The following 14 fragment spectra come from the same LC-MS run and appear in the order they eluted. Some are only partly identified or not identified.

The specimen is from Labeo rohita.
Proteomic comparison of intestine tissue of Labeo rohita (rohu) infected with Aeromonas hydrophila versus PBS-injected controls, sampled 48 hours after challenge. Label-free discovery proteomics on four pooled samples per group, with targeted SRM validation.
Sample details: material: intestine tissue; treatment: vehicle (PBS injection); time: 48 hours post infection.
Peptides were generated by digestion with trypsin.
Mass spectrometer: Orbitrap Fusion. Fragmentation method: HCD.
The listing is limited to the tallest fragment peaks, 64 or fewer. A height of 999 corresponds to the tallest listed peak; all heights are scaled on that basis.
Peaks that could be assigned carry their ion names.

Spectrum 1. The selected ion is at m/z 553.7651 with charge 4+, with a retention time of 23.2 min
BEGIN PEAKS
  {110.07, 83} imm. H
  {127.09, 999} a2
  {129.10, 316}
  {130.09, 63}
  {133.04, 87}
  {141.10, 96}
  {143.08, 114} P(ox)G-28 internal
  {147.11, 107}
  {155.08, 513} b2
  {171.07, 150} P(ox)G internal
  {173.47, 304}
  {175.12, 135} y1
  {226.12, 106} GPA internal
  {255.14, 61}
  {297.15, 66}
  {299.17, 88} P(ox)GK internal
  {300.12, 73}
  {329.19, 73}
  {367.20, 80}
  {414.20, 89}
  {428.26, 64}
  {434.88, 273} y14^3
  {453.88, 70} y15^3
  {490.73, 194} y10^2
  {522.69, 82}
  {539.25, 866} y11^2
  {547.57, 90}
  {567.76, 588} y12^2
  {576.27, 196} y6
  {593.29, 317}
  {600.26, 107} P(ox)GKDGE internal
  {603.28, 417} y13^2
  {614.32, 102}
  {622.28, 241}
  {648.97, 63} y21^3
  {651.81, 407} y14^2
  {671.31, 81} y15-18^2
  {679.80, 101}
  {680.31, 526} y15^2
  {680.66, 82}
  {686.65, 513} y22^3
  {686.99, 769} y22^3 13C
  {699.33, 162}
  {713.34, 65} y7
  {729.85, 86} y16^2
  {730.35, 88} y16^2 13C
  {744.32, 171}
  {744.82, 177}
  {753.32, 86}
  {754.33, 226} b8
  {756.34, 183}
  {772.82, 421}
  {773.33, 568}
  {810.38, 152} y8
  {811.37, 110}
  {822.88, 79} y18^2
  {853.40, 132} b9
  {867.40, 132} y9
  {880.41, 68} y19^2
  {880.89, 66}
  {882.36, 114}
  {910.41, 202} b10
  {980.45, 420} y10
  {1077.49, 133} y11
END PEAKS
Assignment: GPP(ox)GKDGEVGPAGPP(ox)GPHGSAGER, 0.65; something unlisted, 0.35

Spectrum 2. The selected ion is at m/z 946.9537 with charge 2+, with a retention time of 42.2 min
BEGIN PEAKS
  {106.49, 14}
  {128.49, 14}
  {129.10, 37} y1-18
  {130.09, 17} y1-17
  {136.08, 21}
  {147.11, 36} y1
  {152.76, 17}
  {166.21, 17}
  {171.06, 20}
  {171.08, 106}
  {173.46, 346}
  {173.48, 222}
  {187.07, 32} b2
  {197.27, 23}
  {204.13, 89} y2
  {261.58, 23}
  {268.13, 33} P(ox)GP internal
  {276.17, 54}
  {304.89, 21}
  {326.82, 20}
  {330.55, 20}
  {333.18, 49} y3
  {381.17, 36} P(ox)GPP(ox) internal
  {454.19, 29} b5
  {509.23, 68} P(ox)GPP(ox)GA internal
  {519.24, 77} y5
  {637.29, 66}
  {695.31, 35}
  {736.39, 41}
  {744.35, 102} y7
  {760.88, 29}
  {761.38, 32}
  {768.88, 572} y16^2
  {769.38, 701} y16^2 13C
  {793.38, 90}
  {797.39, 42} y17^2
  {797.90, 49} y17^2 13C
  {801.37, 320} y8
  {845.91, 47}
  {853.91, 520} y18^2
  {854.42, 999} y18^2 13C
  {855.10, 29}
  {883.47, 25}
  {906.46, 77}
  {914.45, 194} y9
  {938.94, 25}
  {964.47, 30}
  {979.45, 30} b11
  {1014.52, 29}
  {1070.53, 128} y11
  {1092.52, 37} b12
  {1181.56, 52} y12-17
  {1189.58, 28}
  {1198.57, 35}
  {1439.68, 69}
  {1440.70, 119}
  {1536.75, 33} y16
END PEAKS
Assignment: GEP(ox)GPP(ox)GAQGVIGPQGEEGK, 0.75; something unlisted, 0.25

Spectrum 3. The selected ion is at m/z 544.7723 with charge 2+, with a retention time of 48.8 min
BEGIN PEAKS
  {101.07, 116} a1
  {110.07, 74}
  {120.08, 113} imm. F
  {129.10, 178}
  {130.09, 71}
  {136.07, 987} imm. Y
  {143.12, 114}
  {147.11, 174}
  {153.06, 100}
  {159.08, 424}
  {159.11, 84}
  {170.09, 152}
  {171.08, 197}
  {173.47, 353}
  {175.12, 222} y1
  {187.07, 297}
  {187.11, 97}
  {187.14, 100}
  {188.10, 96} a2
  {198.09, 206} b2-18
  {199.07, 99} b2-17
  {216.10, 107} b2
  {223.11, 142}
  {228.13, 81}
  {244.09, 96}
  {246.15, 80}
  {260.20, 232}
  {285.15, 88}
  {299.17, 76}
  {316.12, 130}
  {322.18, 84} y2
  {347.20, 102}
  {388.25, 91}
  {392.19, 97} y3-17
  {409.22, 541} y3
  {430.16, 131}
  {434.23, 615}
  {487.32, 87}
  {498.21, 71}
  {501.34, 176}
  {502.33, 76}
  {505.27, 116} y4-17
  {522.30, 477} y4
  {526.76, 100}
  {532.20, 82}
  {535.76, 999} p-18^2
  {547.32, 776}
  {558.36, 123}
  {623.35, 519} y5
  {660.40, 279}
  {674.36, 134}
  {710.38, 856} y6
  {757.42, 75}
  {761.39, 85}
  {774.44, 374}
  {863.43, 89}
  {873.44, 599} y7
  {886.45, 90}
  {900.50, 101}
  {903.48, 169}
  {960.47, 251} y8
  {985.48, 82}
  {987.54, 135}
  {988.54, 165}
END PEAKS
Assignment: QSYSTISFR, 0.99
Theoretical neutral mass: 1087.5298 Da
Bond coverage: 8 of 8
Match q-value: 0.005
Order not shown by the fragments: none

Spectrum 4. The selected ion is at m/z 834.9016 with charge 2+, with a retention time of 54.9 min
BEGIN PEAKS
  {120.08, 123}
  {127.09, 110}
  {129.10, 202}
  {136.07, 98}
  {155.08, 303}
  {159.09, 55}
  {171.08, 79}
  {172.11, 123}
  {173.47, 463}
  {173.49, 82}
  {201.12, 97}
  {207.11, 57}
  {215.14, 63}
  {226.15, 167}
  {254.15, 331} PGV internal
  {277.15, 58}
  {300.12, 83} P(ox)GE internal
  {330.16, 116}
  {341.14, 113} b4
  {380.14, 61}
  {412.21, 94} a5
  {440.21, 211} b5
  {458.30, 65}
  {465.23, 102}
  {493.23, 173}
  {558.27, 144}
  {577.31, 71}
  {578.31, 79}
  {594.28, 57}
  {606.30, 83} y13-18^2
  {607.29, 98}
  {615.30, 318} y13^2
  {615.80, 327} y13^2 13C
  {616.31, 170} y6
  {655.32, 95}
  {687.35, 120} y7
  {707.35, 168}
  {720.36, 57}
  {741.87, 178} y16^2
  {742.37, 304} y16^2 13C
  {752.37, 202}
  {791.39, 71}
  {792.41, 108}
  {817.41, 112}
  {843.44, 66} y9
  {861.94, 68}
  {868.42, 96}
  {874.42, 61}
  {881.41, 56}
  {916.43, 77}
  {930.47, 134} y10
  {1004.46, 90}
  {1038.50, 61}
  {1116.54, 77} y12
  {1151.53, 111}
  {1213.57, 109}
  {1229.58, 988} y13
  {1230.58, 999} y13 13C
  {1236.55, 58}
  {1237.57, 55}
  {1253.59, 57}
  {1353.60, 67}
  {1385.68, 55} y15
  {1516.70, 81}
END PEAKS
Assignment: GEPGVP(ox)GESGVAGVMGPR, 0.40; something unlisted, 0.60

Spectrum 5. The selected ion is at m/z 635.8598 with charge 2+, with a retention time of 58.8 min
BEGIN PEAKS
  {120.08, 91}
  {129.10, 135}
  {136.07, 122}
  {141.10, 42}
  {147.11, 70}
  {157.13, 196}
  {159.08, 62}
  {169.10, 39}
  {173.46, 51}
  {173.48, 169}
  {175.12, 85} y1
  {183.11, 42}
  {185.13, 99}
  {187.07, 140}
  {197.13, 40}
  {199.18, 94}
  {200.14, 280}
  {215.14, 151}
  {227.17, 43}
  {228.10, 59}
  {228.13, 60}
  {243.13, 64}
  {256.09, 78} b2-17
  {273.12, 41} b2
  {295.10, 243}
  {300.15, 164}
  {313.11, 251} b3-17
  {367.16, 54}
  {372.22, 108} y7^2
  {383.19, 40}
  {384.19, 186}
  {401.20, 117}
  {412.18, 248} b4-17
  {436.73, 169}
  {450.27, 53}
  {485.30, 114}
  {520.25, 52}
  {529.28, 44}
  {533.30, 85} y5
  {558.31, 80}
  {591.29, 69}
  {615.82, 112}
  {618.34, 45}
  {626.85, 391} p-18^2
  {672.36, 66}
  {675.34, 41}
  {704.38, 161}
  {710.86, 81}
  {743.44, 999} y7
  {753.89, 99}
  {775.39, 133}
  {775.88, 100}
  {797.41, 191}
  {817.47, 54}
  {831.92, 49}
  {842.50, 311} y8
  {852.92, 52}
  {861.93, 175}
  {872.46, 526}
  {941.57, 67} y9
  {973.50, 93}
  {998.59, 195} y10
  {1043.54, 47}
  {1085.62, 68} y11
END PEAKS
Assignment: (cam)-QSGVVPLSIGTR, 0.70; something unlisted, 0.30

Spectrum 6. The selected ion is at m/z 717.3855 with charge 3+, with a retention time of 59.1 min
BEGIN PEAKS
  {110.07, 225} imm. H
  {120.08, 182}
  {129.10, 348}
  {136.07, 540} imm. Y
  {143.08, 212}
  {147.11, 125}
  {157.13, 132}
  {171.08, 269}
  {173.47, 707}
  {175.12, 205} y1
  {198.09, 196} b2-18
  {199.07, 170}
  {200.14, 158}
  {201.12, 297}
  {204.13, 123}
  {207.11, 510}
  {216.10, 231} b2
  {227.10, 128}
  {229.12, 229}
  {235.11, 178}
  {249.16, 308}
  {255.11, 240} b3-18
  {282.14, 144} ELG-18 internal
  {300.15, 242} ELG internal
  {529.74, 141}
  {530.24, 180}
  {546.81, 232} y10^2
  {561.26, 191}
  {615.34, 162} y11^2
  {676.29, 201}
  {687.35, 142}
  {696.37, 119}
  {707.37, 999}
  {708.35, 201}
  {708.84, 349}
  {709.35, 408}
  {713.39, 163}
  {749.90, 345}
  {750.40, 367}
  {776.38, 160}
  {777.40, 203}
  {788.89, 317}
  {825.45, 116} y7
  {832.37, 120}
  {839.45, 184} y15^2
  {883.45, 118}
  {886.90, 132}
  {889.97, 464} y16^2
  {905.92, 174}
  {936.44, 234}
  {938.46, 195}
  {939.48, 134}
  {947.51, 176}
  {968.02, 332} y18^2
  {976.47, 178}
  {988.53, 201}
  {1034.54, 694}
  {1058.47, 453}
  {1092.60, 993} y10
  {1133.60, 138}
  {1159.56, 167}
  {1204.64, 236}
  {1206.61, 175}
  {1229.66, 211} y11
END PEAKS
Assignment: (cam)-GTGVTTYALHPGLIHTELGR, 0.35; something unlisted, 0.65

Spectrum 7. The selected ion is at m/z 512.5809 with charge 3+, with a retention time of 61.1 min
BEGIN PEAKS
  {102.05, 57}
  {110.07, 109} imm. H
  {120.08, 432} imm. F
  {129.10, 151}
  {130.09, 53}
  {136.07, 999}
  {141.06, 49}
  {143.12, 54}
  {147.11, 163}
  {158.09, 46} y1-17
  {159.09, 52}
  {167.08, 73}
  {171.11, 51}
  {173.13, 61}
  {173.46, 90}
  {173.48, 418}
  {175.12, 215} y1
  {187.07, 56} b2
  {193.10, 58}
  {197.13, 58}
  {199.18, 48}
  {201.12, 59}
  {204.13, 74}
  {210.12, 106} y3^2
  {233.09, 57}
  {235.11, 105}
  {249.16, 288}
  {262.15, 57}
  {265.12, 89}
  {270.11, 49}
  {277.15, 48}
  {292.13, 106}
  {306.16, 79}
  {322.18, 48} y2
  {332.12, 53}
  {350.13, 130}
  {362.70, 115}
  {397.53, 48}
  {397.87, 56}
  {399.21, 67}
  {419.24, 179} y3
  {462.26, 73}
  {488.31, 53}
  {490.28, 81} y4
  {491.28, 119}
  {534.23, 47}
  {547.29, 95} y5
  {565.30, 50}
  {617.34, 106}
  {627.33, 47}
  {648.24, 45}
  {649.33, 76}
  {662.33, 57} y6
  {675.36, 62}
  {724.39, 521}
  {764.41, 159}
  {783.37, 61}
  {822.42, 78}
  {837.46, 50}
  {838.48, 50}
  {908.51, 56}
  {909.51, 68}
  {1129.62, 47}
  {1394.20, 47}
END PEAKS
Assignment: ADSTHFTLDGAPFR with an M+1 precursor, 0.99
Theoretical neutral mass: 1533.7212 Da
Bond coverage: 7 of 13
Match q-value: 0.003
From protein: Beta-galactosidase (H4Q32_014263, A0ABQ8LTD1)
Order not shown by the fragments: A1-D2, S3-L8

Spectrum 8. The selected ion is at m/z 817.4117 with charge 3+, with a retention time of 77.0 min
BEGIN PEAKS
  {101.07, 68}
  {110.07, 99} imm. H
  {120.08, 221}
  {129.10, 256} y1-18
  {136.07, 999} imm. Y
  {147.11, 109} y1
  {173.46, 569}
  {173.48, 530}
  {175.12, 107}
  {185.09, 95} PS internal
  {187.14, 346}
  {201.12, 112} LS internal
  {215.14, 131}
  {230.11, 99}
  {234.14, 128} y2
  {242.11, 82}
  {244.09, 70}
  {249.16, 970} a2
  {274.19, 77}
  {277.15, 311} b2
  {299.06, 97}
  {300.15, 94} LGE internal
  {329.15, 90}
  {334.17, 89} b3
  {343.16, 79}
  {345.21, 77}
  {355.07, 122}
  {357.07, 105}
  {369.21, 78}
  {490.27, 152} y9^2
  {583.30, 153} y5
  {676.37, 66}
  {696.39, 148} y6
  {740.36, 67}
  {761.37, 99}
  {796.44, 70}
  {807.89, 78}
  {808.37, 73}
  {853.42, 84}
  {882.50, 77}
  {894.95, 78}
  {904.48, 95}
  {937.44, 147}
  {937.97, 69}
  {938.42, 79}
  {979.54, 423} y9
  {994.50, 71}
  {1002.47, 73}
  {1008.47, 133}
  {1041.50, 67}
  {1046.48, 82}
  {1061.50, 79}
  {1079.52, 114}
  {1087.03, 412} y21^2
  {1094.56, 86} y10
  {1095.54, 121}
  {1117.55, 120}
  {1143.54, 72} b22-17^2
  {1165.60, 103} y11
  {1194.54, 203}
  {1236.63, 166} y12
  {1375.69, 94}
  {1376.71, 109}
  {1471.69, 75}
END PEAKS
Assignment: YLGELSDAHNLAADPSVISYVSK with an M+1 precursor, 0.70; YLGELSDAHN(deam)LAADPSVISYVSK, 0.15

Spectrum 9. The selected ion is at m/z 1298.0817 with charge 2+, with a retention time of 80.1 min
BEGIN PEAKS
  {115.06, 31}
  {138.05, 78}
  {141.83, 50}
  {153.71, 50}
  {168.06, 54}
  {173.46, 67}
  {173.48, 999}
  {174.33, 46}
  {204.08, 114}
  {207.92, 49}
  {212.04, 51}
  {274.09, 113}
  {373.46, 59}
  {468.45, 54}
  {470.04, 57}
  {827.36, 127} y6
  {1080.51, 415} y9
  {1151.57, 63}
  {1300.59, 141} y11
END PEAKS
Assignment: GVVSWGYGC(cam)AEQGYPGVYTEVC(cam)R with an M+1 precursor, 0.60; something unlisted, 0.40

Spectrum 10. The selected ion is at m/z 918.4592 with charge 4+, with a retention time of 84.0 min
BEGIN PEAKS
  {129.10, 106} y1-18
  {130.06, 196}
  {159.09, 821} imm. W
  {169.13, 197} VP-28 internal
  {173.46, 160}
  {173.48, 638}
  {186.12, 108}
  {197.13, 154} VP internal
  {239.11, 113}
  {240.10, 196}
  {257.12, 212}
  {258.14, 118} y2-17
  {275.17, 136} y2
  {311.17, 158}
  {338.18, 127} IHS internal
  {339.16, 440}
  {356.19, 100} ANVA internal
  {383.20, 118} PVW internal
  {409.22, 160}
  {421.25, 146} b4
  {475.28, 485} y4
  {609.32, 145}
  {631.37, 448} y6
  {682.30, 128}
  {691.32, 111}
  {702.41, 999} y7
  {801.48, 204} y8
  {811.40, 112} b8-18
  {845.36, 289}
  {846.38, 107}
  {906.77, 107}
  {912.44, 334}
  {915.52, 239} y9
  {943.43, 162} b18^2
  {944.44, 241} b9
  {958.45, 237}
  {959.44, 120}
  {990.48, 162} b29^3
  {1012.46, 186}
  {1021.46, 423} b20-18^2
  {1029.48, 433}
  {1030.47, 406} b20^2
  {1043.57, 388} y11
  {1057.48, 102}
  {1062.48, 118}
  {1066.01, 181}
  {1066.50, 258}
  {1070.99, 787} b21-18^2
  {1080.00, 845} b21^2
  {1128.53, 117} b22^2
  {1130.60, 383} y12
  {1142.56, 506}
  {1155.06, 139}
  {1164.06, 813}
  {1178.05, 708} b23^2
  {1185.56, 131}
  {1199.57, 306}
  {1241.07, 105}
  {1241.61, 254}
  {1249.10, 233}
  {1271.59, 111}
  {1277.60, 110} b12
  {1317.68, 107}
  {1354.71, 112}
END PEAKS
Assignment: LGIHSSSFN(deam)GYILGEHGDSSVPVWSGANVAGVSLQK, 0.85; something unlisted, 0.15
Theoretical neutral mass: 3669.8063 Da
Bond coverage: 16 of 35
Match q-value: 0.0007
From protein: L-lactate dehydrogenase (ROHU_026592, A0A498MKB6)
Order not shown by the fragments: L1-H4, S5-N9, G10-I12, L13-D18, G26-A27, G31-V32, S33-L34, Q35-K36

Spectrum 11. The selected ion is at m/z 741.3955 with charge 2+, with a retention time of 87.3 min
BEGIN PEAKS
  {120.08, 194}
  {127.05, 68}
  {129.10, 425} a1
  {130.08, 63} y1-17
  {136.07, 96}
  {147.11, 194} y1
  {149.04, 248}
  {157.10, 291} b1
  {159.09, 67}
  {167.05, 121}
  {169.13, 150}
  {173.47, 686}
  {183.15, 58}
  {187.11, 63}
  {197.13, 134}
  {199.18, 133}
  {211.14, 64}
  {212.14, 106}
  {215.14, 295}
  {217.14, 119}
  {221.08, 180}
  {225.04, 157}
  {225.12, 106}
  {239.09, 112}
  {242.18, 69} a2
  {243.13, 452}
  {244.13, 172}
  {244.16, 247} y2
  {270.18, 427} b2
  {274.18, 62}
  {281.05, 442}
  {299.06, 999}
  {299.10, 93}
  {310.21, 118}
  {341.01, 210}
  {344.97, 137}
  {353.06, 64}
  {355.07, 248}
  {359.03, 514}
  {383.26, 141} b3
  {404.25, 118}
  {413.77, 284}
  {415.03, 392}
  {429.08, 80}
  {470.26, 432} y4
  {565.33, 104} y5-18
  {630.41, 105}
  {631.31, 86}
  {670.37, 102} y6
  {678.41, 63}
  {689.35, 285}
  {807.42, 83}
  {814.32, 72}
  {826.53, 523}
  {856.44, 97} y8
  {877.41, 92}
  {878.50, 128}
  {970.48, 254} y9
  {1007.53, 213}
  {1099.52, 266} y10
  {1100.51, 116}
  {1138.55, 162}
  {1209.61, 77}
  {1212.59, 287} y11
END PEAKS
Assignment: (carb)-IIIENDASLPEPK, 0.85; something unlisted, 0.15
Theoretical neutral mass: 1480.7773 Da
Bond coverage: 9 of 12
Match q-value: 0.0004
Order not shown by the fragments: D6-A7, S8-L9, P10-E11

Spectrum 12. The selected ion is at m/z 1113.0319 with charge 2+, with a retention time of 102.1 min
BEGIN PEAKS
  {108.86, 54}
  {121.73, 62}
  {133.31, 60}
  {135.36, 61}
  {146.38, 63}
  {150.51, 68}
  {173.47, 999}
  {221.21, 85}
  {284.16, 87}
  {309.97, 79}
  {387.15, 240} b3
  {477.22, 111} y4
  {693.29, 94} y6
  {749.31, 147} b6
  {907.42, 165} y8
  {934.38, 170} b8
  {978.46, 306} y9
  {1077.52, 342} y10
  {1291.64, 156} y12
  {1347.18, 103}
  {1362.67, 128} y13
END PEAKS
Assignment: (carb)-DDLFNTNATIVATLTDAC(cam)AR, 0.40; something unlisted, 0.60

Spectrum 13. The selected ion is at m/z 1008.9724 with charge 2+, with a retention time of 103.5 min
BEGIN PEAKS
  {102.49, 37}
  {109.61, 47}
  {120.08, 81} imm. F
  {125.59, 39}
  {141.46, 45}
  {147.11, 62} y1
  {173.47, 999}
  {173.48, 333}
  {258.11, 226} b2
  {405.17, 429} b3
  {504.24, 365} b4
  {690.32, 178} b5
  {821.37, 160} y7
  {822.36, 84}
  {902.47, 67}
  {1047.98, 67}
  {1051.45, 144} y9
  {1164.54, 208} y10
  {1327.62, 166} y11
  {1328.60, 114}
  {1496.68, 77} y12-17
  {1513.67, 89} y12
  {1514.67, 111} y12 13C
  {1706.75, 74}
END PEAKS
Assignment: (carb)-DVFVWYLTEGC(cam)ESQIK, 0.90
Theoretical neutral mass: 2015.9299 Da
Bond coverage: 8 of 15
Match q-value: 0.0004
From protein: MABP domain-containing protein (ROHU_029279, A0A498M030)
Order not shown by the fragments: D1-V2, T8-E9, G10-I15

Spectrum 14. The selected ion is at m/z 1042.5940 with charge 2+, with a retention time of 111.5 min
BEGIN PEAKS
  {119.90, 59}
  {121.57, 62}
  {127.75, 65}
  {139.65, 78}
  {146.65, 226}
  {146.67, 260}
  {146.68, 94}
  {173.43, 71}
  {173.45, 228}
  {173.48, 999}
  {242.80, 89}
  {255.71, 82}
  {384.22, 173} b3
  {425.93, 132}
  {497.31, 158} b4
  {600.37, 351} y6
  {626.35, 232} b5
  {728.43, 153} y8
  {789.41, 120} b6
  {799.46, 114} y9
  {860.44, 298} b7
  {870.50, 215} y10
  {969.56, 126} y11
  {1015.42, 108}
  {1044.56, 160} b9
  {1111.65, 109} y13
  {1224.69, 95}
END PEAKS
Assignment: (carb)-LVQIEYALAAVAAGAPSVGIK, 0.90
Theoretical neutral mass: 2083.1677 Da
Bond coverage: 12 of 20
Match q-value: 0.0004
Order not shown by the fragments: L1-Q3, G14-A15, P16-K21